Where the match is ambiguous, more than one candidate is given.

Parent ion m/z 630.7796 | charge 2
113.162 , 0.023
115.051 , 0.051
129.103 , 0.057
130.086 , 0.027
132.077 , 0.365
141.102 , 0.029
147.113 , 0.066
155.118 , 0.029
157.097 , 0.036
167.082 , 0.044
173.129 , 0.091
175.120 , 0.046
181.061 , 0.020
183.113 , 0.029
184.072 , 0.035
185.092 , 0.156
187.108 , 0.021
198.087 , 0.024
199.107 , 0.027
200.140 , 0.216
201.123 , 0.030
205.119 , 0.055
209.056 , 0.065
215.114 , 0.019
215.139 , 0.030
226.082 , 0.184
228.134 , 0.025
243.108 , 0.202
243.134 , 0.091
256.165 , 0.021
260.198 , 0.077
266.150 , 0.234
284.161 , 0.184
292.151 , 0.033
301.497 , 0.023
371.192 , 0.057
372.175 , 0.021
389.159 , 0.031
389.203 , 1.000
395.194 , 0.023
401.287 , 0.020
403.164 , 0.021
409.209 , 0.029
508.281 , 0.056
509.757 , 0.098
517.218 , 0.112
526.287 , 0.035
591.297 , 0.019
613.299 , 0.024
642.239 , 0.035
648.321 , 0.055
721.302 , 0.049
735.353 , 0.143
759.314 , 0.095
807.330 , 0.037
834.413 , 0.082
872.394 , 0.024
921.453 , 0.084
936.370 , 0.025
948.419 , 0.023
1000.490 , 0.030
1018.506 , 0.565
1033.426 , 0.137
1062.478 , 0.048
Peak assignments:
147.113,y_1 +K
807.330,y_7
936.370,y_8 +E
1033.426,y_9 +P
517.218,y_9^2+
228.134,b_2 +NI
129.103,y_1-H2O
130.086,y_1-NH3
200.140,a_2
Assignment: NIPEDNADMNK
Probability correct: 0.90
Modified residues: none
Elemental formula: C50H81N15O21S
Calculated monoisotopic mass: 1259.5452 Da
Bonds covered: 4 of 10
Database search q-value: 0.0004
Measured neutral mass: 1259.545 Da
Stretches of unproven order: N1-I2, D5-N10
Likely also present: NQPSVSGSEDIK, charge 2, m/z 630.81; its peaks: b_2 243.108, y_2 260.198, y_5 591.297, b_6 613.299, y_6 648.321, y_7 735.353, y_9 921.453, y_10 1018.506

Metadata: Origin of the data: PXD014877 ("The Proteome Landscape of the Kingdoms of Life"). Experimental condition: organism: Gallus gallus; fraction: high-pH fraction 7. Proteolysis: trypsin. MS2 spectra: HCD, acquired on Q Exactive.